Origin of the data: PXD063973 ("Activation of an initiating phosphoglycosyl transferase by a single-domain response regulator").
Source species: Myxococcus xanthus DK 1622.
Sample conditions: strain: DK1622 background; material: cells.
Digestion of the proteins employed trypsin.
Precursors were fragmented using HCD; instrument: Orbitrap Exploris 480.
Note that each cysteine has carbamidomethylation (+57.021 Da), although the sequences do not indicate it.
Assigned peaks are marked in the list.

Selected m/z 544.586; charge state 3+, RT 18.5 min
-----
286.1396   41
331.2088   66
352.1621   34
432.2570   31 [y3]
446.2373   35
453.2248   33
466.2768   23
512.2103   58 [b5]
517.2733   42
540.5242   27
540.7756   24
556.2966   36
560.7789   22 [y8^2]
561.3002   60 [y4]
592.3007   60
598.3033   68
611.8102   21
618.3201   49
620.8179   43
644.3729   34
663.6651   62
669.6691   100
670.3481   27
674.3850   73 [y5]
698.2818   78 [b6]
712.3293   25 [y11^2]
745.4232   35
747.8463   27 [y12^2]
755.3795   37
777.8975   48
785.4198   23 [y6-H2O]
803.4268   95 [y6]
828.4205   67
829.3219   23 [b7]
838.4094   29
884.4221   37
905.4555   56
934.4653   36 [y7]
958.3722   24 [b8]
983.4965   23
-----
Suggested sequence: HATSDWMELEKER, confident
Chemical formula: C69H106N20O24S | Monoisotopic mass: 1630.7410 Da | Cleavages seen: 8 of 12 | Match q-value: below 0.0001 | From protein: Peptide chain release factor 3 (prfC, Q1CZP6) | Taxon: Myxococcus xanthus
Probably co-isolated: GIDVHTGSAVEKVEHTADGVR, 4+, precursor 545.03. Ions: b3 286.14, y3 331.21, y4 446.24, y5 517.27, y6 618.32, y7 755.38, b9 838.41, y8 884.42, y9 983.50